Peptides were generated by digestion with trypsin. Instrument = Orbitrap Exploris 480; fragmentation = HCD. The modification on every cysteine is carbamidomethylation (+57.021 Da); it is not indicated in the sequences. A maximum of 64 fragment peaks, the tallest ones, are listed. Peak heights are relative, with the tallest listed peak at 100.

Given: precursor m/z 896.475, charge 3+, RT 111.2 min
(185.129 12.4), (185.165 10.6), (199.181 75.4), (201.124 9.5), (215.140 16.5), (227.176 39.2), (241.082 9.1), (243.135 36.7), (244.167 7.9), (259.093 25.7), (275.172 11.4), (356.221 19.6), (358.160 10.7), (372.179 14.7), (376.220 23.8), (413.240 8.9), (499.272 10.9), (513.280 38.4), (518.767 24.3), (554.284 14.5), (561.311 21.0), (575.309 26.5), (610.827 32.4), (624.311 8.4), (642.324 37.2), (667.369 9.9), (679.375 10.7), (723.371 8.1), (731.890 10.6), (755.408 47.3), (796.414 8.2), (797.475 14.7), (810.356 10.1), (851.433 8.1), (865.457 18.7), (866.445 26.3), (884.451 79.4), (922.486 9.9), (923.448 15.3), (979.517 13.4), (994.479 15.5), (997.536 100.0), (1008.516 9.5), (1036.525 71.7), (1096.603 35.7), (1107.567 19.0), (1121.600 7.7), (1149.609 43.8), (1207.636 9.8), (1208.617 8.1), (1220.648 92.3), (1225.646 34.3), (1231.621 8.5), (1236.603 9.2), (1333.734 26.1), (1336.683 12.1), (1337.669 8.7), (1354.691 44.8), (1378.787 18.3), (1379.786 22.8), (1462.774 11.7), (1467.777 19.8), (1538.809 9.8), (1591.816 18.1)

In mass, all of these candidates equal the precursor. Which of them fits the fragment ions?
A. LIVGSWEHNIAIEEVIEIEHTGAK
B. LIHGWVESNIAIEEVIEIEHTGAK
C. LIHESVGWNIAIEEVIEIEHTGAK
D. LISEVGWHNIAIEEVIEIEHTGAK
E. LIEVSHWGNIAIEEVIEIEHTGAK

Answer: E
Matched ions (b and y): 27 for A, 27 for B, 28 for C, 27 for D and 30 for E.

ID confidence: firm, 99%
Assignments:
275.172 y3
376.220 y4
513.280 y5
642.324 y6
755.408 y7
884.451 y8
997.536 y9
499.272 y9^2
1096.603 y10
1225.646 y11
1354.691 y12
1467.777 y13
1538.809 y14
227.176 b2
356.221 b3
679.375 b6
865.457 b7
922.486 b8
1036.525 b9
518.767 b9^2
1149.609 b10
575.309 b10^2
1220.648 b11
610.827 b11^2
1333.734 b12
667.369 b12^2
1462.774 b13
731.890 b13^2
1591.816 b14
796.414 b14^2
201.124 y2-17
624.311 y6-18
866.445 y8-18
979.517 y9-18
1207.636 y11-18
1208.617 y11-17
1336.683 y12-18
1337.669 y12-17
723.371 b13-17^2
199.181 a2
185.129 internal IA
215.140 internal IE-28
241.082 internal EE-18
243.135 internal IE
259.093 internal EE
358.160 internal EEV
372.179 internal IEE